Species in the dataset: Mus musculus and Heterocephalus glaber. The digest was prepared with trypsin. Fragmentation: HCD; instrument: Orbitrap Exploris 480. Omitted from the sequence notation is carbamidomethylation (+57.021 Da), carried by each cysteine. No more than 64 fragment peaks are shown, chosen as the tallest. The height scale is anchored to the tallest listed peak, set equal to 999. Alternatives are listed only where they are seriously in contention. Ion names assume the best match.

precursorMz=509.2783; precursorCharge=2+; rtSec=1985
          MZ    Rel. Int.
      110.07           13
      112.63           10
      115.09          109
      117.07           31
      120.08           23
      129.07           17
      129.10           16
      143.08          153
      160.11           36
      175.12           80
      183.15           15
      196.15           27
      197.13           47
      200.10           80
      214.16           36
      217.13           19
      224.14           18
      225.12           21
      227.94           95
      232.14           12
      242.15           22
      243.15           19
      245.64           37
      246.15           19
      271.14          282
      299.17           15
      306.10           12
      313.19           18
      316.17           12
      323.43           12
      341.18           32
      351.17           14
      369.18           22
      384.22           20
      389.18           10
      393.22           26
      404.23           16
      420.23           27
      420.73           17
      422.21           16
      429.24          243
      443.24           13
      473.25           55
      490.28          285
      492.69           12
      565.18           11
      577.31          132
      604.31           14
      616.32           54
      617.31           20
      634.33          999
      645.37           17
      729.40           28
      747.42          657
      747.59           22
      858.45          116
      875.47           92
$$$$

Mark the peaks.
175.12 [y1 +R], 246.15 [y2 +A], 393.22 [y3 +F], 490.28 [y4 +P], 577.31 [y5 +S], 634.33 [y6 +G], 747.42 [y7 +L], 875.47 [y8 +Q], 143.08 [b2 +AA], 271.14 [b3 +Q], 384.22 [b4 +L], 473.25 [y4-NH3], 616.32 [y6-H2O], 729.40 [y7-H2O], 858.45 [y8-NH3], 429.24 [y8-H2O^2], 115.09 [a2], 243.15 [a3], 200.10 [int(AQ)], 214.16 [int(QL-CO)], 242.15 [int(QL)], 299.17 [int(QLG)], 313.19 [int(AQL)], 389.18 [int(GSPF)], 120.08 [immonium F]

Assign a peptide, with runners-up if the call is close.
AAQLGSPFAR [99%]

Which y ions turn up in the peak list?
y1, y2, y3, y4, y5, y6, y7 and y8.

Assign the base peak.
m/z: 634.33 | Ion: y6 | Description: the last 6 residues (GSPFAR), charge 1+

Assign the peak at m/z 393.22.
The peak at m/z 393.22 comes from y3, that is, the last 3 residues (FAR), charge 1+.